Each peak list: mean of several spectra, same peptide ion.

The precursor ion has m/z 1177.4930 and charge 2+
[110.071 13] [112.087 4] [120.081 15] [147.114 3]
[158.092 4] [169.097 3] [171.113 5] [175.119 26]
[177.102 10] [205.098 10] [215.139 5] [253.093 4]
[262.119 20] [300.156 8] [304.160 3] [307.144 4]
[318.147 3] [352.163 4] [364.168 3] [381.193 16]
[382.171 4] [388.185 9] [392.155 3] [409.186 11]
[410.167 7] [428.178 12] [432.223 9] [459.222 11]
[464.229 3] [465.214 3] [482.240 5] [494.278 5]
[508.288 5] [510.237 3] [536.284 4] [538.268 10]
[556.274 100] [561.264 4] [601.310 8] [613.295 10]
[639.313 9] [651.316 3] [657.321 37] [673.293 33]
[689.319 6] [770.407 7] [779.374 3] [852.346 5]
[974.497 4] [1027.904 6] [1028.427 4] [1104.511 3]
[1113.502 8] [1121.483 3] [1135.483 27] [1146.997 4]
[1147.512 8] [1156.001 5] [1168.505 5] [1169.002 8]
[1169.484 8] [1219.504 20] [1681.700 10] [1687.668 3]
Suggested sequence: IGEVHDGAATMDWMEQEQER with a sodium ion in place of a proton (+21.982 Da) (unlocalised)
Posterior probability: 99%
Marked peaks: 110.07 Imm-H | 112.09 Imm-R-NH3 | 158.09 y1-NH3 | 171.11 b2 | 175.12 y1 | 300.16 b3 | 304.16 y2 | 432.22 y3 | 508.29 a5 | 536.28 b5 | 561.26 y4 | 673.29 b6 | 689.32 y5 | 1135.48 y8 | 1219.50 b12 | 1681.70 y14

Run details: The sample originates from Escherichia coli. The fragmentation method was HCD.